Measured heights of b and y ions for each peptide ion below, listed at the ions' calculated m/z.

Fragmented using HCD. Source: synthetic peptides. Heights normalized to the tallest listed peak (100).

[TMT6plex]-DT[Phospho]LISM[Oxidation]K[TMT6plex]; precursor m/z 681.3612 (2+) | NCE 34
345.197   100 [b1] / 376.276   50 [y1] / 523.311   14 [y2] / 526.211   67 [b2]
610.343   57 [y3] / 639.295   13 [b3] / 723.427   31 [y4] / 752.379   36 [b4]
836.511   58 [y5]

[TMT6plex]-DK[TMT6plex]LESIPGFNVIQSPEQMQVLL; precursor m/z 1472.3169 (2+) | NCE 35
245.186   2 [y2] / 345.197   13 [b1] / 472.313   2 [y4] / 603.353   1 [y5]
702.455   9 [b2] / 815.539   12 [b3] / 829.980   55 [b11++] / 886.522   31 [b12++]
944.582   27 [b4] / 950.551   29 [b13++] / 957.507   10 [y8] / 994.067   22 [b14++]
1031.614   51 [b5] / 1044.539   3 [y9] / 1107.115   7 [b16++] / 1144.698   100 [b6]
1171.144   11 [b17++] / 1172.598   1 [y10] / 1236.664   7 [b18++] / 1241.751   2 [b7]
1298.772   5 [b8] / 1300.693   8 [b19++] / 1350.228   5 [b20++] / 1406.770   1 [b21++]
1445.840   8 [b9] / 1559.883   11 [b10] / 1658.952   14 [b11] / 1772.036   11 [b12]
1799.936   2 [y16] / 1900.094   9 [b13] / 1987.126   5 [b14]

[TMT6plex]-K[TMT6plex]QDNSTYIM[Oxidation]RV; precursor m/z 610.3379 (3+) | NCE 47
118.086   2 [y1] / 274.187   12 [y2] / 294.218   17 [b1++] / 358.247   11 [b2++]
415.760   100 [b3++] / 472.782   40 [b4++] / 516.298   46 [b5++] / 534.307   7 [y4]
566.822   73 [b6++] / 587.428   4 [b1] / 648.353   30 [b7++] / 704.895   5 [b8++]
830.514   6 [b3] / 944.557   4 [b4] / 1031.589   5 [b5]

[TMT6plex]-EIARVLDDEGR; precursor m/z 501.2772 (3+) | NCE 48
175.119   54 [y1] / 232.140   91 [y2] / 350.221   28 [b4++] / 359.213   92 [b1]
361.183   100 [y3] / 399.755   3 [b5++] / 456.297   5 [b6++] / 472.297   62 [b2]
476.210   39 [y4] / 513.811   25 [b7++] / 515.767   1 [y9++] / 543.334   29 [b3]
571.324   26 [b8++] / 572.309   6 [y10++] / 591.237   19 [y5] / 704.321   18 [y6]
803.389   10 [y7]

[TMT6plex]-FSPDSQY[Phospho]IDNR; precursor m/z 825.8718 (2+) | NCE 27
175.119   10 [y1] / 289.162   100 [y2] / 377.239   19 [b1] / 404.189   6 [y3]
464.271   26 [b2] / 517.273   3 [y4] / 637.756   1 [y10++] / 676.350   35 [b4]
760.303   2 [y5] / 763.382   3 [b5] / 891.441   3 [b6] / 975.393   21 [y7]
1090.420   2 [y8] / 1134.471   3 [b7] / 1187.473   10 [y9] / 1247.555   3 [b8]
1274.505   6 [y10] / 1362.582   23 [b9] / 1476.625   2 [b10]

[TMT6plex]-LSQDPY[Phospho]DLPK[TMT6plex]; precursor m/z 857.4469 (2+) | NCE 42
343.254   38 [b1] / 376.276   30 [y1] / 430.286   24 [b2] / 473.328   100 [y2]
521.265   1 [y6++] / 558.345   14 [b3] / 586.413   27 [y3] / 673.372   79 [b4]
701.440   4 [y4] / 1041.522   9 [y6] / 1128.481   7 [b7]

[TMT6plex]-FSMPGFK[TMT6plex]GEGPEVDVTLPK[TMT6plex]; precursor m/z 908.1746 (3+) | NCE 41
376.276   18 [y1] / 377.239   20 [b1] / 464.271   36 [b2] / 473.328   100 [y2]
586.413   10 [y3] / 595.311   22 [b3] / 613.863   2 [y9++] / 627.359   6 [b7++]
655.870   3 [b8++] / 687.460   8 [y4] / 692.364   1 [b4] / 706.895   3 [y11++]
720.391   12 [b9++] / 748.902   5 [b10++] / 749.385   8 [b5] / 786.529   7 [y5]
861.950   11 [b12++] / 896.454   4 [b6] / 901.556   3 [y6] / 911.484   3 [b13++]
968.998   18 [b14++] / 1018.532   1 [b15++] / 1064.606   3 [y16++] / 1069.056   2 [b16++]
1253.712   1 [b7]

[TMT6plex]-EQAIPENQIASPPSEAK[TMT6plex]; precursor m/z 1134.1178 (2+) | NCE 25
359.213   4 [b1] / 376.276   8 [y1] / 447.313   7 [y2] / 487.271   4 [b2]
558.308   16 [b3] / 576.355   1 [y3] / 671.393   100 [b4] / 760.440   4 [y5]
798.925   5 [y13++] / 855.467   3 [y14++] / 857.493   59 [y6] / 897.488   5 [b6]
944.525   18 [y7] / 955.015   3 [y16++] / 1011.531   3 [b7] / 1015.562   13 [y8]
1128.646   5 [y9] / 1139.589   5 [b8] / 1252.673   8 [b9] / 1256.705   3 [y10]
1323.711   7 [b10] / 1370.748   4 [y11] / 1410.743   18 [b11] / 1596.843   26 [y13]

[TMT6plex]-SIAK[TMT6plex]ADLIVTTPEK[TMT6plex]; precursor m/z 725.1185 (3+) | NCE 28
301.689   9 [y3++] / 317.202   2 [b1] / 352.213   3 [y4++] / 376.276   11 [y1]
429.794   3 [b4++] / 430.286   3 [b2] / 465.313   4 [b5++] / 501.323   1 [b3]
505.318   2 [y2] / 522.826   100 [b6++] / 579.368   31 [b7++] / 602.371   51 [y3]
635.910   59 [b8++] / 658.387   2 [y10++] / 685.445   56 [b9++] / 703.419   16 [y4]
735.968   22 [b10++] / 786.492   16 [b11++] / 804.466   19 [y5] / 872.535   2 [y12++]
899.540   1 [b13++] / 903.535   11 [y6] / 1016.619   3 [y7] / 1129.703   9 [y8]

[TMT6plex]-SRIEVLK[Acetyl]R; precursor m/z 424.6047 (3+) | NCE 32
175.119   72 [y1] / 229.658   10 [y3++] / 237.155   39 [b2++] / 345.224   42 [y2]
358.219   80 [b4++] / 407.753   26 [b5++] / 458.309   100 [y3] / 464.295   54 [b6++]
473.303   58 [b2] / 549.348   62 [b7++] / 557.377   76 [y4] / 686.420   38 [y5]
799.504   12 [y6]

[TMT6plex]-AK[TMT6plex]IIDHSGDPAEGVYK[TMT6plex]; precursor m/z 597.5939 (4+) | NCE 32
270.173   8 [y2++] / 319.707   2 [y3++] / 376.276   30 [y1] / 379.578   3 [b6+++]
408.589   3 [b7+++] / 427.596   3 [b8+++] / 442.820   1 [b4++] / 465.938   100 [b9+++]
496.784   7 [y7++] / 498.289   24 [b10+++] / 500.334   21 [b5++] / 521.968   27 [b11+++]
539.339   88 [y2] / 564.982   22 [b12+++] / 568.863   12 [b6++] / 583.989   50 [b13+++]
612.379   6 [b7++] / 617.012   2 [b14+++] / 638.407   9 [y3] / 640.890   5 [b8++]
695.429   38 [y4] / 698.403   100 [b9++] / 746.930   4 [b10++] / 782.448   12 [b11++]
824.472   20 [y5] / 846.970   8 [b12++] / 875.480   21 [b13++] / 895.509   5 [y6]
925.015   3 [b14++] / 992.561   7 [y7] / 999.660   3 [b5] / 1395.800   1 [b9]

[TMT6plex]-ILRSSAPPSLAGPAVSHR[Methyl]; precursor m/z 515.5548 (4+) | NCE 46
163.600   2 [y2++] / 189.135   77 [y1] / 195.115   5 [y5+++] / 292.169   2 [y5++]
306.723   4 [b3++] / 326.194   14 [y2] / 340.696   13 [y6++] / 343.254   16 [b1]
350.239   5 [b4++] / 369.206   2 [y7++] / 393.755   19 [b5++] / 413.226   59 [y3]
429.274   93 [b6++] / 456.338   3 [b2] / 477.800   79 [b7++] / 512.294   50 [y4]
526.327   37 [b8++] / 569.843   100 [b9++] / 583.331   68 [y5] / 626.385   23 [b10++]
661.903   10 [b11++] / 680.384   23 [y6] / 690.414   10 [b12++] / 737.405   22 [y7]
786.503   5 [b5] / 808.442   9 [y8] / 857.541   15 [b6] / 1138.678   12 [b9]